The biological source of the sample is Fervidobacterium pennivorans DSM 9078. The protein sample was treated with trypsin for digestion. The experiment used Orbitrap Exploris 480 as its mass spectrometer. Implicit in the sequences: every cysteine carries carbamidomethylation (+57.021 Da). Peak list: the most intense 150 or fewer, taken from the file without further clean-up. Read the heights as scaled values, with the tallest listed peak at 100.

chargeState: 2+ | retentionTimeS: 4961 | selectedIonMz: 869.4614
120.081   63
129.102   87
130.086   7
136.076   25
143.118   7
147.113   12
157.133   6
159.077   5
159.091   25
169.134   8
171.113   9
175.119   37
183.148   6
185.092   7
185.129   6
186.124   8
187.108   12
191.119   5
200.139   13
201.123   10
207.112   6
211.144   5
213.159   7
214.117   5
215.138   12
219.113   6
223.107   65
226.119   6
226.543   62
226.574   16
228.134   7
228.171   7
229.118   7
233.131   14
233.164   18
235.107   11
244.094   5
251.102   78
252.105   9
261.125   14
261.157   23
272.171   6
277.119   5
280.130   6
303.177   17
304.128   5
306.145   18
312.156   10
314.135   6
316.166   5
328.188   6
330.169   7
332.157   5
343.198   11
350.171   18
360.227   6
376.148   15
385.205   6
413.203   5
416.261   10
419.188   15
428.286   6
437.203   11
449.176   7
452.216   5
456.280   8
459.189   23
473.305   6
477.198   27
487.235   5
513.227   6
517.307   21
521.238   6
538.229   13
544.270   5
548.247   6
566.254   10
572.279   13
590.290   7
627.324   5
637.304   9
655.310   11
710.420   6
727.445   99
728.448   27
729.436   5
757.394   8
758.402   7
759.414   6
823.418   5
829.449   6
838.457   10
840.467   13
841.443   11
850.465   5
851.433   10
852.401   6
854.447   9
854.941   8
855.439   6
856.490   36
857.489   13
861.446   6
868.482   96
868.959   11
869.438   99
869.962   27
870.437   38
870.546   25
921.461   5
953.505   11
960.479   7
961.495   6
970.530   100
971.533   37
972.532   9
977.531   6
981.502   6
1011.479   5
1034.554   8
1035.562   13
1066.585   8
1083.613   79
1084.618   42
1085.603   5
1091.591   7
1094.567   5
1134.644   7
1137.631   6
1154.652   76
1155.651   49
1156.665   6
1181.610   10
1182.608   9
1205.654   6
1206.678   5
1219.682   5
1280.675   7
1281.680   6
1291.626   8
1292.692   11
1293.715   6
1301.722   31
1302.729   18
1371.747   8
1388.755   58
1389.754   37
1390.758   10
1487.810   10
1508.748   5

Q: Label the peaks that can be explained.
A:
  175.119 y1 +R
  303.177 y2 +Q
  416.261 y3 +I
  517.307 y4 +T
  727.445 y6 +PI
  856.490 y7 +E
  970.530 y8 +N
  1083.613 y9 +L
  1154.652 y10 +A
  1301.722 y11 +F
  1388.755 y12 +S
  1487.810 y13 +V
  251.102 b2 +SY
  350.171 b3 +V
  437.203 b4 +S
  655.310 b6 +FA
  1011.479 b9 +LNE
  710.420 y6-NH3
  953.505 y8-NH3
  1066.585 y9-NH3
  1137.631 y10-NH3
  332.157 b3-H2O
  419.188 b4-H2O
  566.254 b5-H2O
  223.107 a2
  157.133 int(AL-CO)
  183.148 int(PI-CO)
  185.129 int(AL)
  187.108 int(VS)
  191.119 int(FA-CO)
  200.139 int(LN-CO)
  207.112 int(SF-CO)
  211.144 int(PI)
  215.138 int(IT)
  219.113 int(FA)
  228.134 int(LN)
  235.107 int(SF)
  244.094 int(NE)
  306.145 int(SFA)
  343.198 int(TIQ)
  456.280 int(ITIQ)
  120.081 immonium F
  136.076 immonium Y
  252.105 b2 isotope
  728.448 y6 isotope
  857.489 y7 isotope
  971.533 y8 isotope
  972.532 y8 2nd isotope
  1084.618 y9 isotope
  1155.651 y10 isotope
  1302.729 y11 isotope
  1389.754 y12 isotope
  1390.758 y12 2nd isotope

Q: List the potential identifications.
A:
  SYVSFALNEPITIQR (99%)

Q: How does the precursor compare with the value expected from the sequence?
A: The error is -0.9 ppm relative to the theoretical m/z of 869.4621.

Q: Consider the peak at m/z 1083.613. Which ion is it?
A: The peak at m/z 1083.613 is y9: the last 9 residues (LNEPITIQR), charge 1+.

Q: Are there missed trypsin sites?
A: It has none.

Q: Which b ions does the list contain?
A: b2, b3, b4, b6 and b9.